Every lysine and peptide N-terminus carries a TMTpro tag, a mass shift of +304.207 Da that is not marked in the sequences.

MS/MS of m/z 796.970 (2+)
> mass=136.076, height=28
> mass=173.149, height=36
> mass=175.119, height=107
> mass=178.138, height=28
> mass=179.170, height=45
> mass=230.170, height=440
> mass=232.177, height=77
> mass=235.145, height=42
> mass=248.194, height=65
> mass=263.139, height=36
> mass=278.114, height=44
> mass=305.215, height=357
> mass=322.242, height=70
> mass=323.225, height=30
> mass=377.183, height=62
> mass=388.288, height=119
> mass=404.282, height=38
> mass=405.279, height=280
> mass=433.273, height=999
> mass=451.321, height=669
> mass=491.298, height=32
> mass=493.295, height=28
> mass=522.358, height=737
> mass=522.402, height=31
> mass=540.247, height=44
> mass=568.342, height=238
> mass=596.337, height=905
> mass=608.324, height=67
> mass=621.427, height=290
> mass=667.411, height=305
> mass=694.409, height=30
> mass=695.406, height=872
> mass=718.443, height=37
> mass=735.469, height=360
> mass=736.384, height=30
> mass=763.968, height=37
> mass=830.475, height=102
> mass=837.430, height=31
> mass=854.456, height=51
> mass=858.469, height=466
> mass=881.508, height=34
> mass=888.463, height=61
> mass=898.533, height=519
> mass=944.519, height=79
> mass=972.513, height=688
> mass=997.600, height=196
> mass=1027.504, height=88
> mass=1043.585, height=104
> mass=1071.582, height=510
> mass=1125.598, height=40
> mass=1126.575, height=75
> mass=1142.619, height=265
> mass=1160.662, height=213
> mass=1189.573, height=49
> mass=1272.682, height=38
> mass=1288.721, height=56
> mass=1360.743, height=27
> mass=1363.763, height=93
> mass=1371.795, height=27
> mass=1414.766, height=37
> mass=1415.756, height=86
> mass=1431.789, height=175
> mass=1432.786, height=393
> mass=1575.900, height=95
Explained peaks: 451.32 -> y1 +K; 522.36 -> y2 +A; 621.43 -> y3 +V; 735.47 -> y4 +N; 898.53 -> y5 +Y; 997.60 -> y6 +V; 1160.66 -> y7 +Y; 433.27 -> b1 +Q; 596.34 -> b2 +Y; 695.41 -> b3 +V; 858.47 -> b4 +Y; 972.51 -> b5 +N; 1071.58 -> b6 +V; 1142.62 -> b7 +A; 718.44 -> y4-17; 881.51 -> y5-17; 1125.60 -> b7-17; 405.28 -> a1; 568.34 -> a2; 667.41 -> a3; 830.48 -> a4; 944.52 -> a5; 1043.59 -> a6; 235.15 -> int(YV-28); 263.14 -> int(YV); 278.11 -> int(YN); 377.18 -> int(VYN); 540.25 -> int(YVYN); 136.08 -> Y immonium; 305.22 -> whole tag
Potential peptides:
#1 QYVYNVAK 0.99
Formula: C62[13C]14H119N13[15N]4O19
Theoretical neutral mass: 1591.9219 Da
Explained intensity: 78%
Cleavages seen: 7 of 7
Observed mass: 1591.925 Da
Residues the ladder does not order: none

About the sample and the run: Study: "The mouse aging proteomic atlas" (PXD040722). Source organism: Mus musculus. The digesting enzyme was trypsin. Mass spectrometer: Orbitrap Fusion Lumos.